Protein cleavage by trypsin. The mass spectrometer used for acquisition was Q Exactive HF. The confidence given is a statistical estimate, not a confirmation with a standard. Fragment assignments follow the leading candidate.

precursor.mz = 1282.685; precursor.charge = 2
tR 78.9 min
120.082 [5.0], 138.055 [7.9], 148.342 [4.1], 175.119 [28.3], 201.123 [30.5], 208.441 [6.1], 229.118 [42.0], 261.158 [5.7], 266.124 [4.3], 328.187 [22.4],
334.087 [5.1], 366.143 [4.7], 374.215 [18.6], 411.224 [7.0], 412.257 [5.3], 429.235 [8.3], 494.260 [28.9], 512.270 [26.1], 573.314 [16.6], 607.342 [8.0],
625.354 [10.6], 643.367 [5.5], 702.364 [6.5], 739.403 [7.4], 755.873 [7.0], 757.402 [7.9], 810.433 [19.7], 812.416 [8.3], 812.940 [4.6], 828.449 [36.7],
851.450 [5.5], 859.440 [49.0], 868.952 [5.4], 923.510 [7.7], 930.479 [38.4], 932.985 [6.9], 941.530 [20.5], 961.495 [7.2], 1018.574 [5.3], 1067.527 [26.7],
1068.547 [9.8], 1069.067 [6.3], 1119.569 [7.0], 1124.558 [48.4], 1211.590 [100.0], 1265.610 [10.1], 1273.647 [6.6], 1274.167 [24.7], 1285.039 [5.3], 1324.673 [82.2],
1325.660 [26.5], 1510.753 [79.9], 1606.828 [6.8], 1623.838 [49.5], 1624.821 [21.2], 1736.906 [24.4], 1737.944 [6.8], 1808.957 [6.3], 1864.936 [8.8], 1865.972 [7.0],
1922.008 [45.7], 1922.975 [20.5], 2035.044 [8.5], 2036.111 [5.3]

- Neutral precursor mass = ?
  The m/z less the proton mass (1.00728), all multiplied by 2, is 2563.355 Da.

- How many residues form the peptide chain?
  Its length is 26 residues.

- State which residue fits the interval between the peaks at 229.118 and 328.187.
  The step is 99.069; valine (V) has residue mass 99.068 and matches it.

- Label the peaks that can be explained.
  [(175.119, "y1 +R"), (374.215, "y4 +GAA"), (573.314, "y6 +AQ"), (859.440, "y9 +GTQ"), (930.479, "y10 +A"), (1067.527, "y11 +H"), (1124.558, "y12 +G"), (1211.590, "y13 +S"), (1324.673, "y14 +L"), (1510.753, "y15 +W"), (755.873, "y15++"), (1623.838, "y16 +L"), (812.416, "y16++"), (1736.906, "y17 +L"), (932.985, "y19++ +GA"), (1922.008, "y20 +G"), (961.495, "y20++"), (229.118, "b2 +DL"), (328.187, "b3 +V"), (429.235, "b4 +T"), (643.367, "b6 +TL"), (757.402, "b8 +GG"), (828.449, "b9 +A"), (941.530, "b10 +L"), (1606.828, "y16-NH3"), (411.224, "b4-H2O"), (512.270, "b5-H2O"), (625.354, "b6-H2O"), (739.403, "b8-H2O"), (810.433, "b9-H2O"), (923.510, "b10-H2O"), (201.123, "a2"), (1274.167, "parent-NH3++"), (266.124, "int GHA")]

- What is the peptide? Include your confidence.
  - DLVTTLGGALLWLSGHAGTQAQGAAR (prob. 0.99)

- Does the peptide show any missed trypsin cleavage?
  Missed sites: 0.

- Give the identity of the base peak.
  Ion: y13. m/z: 1211.590. Corresponds to the last 13 residues (SGHAGTQAQGAAR), charge 1+.